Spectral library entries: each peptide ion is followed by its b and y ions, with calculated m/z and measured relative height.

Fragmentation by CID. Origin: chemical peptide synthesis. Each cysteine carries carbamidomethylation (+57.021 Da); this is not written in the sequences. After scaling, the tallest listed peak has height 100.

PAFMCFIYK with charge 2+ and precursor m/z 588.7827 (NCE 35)
169.097 5.3 b2
310.176 11.4 y2
316.166 17.3 b3
365.683 0.1 y5(2+)
423.260 4.4 y3
431.204 0.7 y6(2+)
447.206 5.4 b4
504.738 6.2 y7(2+)
540.256 0.9 y8(2+)
570.329 7.8 y4
607.237 2.5 b5
730.359 28.0 y5
754.305 5.5 b6
861.400 39.6 y6
867.389 15.8 b7
1008.468 100.0 y7
1030.453 9.3 b8
1079.505 22.6 y8

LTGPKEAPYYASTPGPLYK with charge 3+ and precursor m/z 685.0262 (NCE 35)
212.134 0.1 y3(2+)
215.139 0.2 b2
249.158 0.1 b5(2+)
260.660 0.1 y4(2+)
272.160 0.1 b3
289.171 0.1 y5(2+)
310.176 1.7 y2
337.697 0.9 y6(2+)
349.198 0.1 b7(2+)
369.213 0.1 b4
397.724 1.1 b8(2+)
423.260 0.8 y3
431.737 0.4 y8(2+)
467.256 1.3 y9(2+)
479.256 1.8 b9(2+)
497.308 0.5 b5
520.313 1.1 y4
548.787 3.2 y10(2+)
560.787 17.9 b10(2+)
577.334 3.8 y5
596.306 41.8 b11(2+)
626.351 1.4 b6
630.319 0.4 y11(2+)
639.822 13.4 b12(2+)
674.387 100.0 y6
678.845 0.6 y12(2+)
697.388 2.6 b7
714.364 0.2 y13(2+)
738.872 0.8 b14(2+)
767.383 1.2 b15(2+)
775.435 9.1 y7
778.885 0.4 y14(2+)
794.441 0.4 b8
815.909 0.3 b16(2+)
862.467 14.1 y8
891.459 0.1 y16(2+)
933.504 4.2 y9
957.504 6.4 b9
970.494 0.4 y18(2+)
1096.567 0.6 y10
1120.567 3.6 b10
1191.604 3.4 b11
1259.631 0.1 y11
1278.636 0.2 b12
1379.684 0.3 b13

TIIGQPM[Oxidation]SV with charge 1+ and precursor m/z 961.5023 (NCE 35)
328.223 0.7 b3
352.154 1.5 y3
385.245 6.3 b4
449.206 100.0 y4
513.303 5.9 b5
577.265 2.1 y5
610.356 0.9 b6
634.286 7.4 y6
747.371 25.9 y7
757.391 5.4 b7
844.423 11.4 b8
860.455 0.3 y8

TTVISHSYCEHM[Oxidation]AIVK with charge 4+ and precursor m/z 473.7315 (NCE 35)
147.113 4.9 y1
180.136 0.2 y3(2+)
203.103 89.5 b2
246.181 4.6 y2
289.173 13.3 y5(2+)
302.171 7.6 b3
320.177 5.4 b6(2+)
335.161 0.6 y8(3+)
357.702 14.9 y6(2+)
359.265 7.5 y3
363.693 3.6 b7(2+)
389.516 4.1 y9(3+)
415.255 9.3 b4
418.527 14.6 y10(3+)
422.223 5.9 y7(2+)
430.302 17.1 y4
439.196 10.6 b11(3+)
445.224 6.3 b8(2+)
464.213 75.5 y11(3+)
493.224 73.7 y12(3+)
502.239 8.0 y8(2+)
502.287 8.0 b5
511.887 2.1 b13(3+)
525.240 32.2 b9(2+)
549.582 7.9 b14(3+)
577.338 14.2 y5
583.770 14.9 y9(2+)
589.761 8.6 b10(2+)
597.624 100.0 y15(3+)
627.286 52.0 y10(2+)
658.290 5.8 b11(2+)
695.816 16.8 y11(2+)
714.397 2.9 y6
726.378 1.3 b7
731.808 7.7 b12(2+)
739.332 58.6 y12(2+)
795.874 19.9 y13(2+)
823.869 8.8 b14(2+)
843.439 0.7 y7
845.408 1.8 y14(2+)
873.403 0.8 b15(2+)
1003.470 0.5 y8
1253.565 0.1 y10

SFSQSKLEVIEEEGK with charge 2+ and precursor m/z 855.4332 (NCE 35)
322.140 8.1 b3
333.177 8.1 y3
450.198 4.5 b4
454.230 0.5 b8(2+)
462.219 18.4 y4
523.274 0.6 y9(2+)
537.230 12.7 b5
560.306 0.9 b10(2+)
587.322 2.7 y10(2+)
591.262 42.9 y5
630.838 6.0 y11(2+)
665.325 8.5 b6
689.348 1.2 b12(2+)
694.867 7.8 y12(2+)
704.346 52.0 y6
738.383 95.2 y13(2+)
753.870 2.0 b13(2+)
778.409 35.8 b7
782.380 3.6 b14(2+)
803.415 52.1 y7
811.917 22.8 y14(2+)
907.452 26.1 b8
932.457 61.9 y8
1006.520 31.8 b9
1045.541 100.0 y9
1119.604 41.9 b10
1173.636 37.1 y10
1248.647 21.3 b11
1260.668 44.2 y11
1377.690 18.7 b12
1388.727 11.3 y12
1475.759 6.7 y13
1506.732 23.5 b13
1563.754 7.3 b14

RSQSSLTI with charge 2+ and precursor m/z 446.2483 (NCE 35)
132.102 10.8 y1
233.150 52.5 y2
244.140 0.7 b2
330.177 2.9 b6(2+)
346.234 4.4 y3
372.199 20.7 b3
380.701 100.0 b7(2+)
433.266 2.3 y4
459.231 3.7 b4
520.298 2.7 y5
546.263 6.3 b5
648.356 0.9 y6
659.347 83.5 b6
760.395 99.5 b7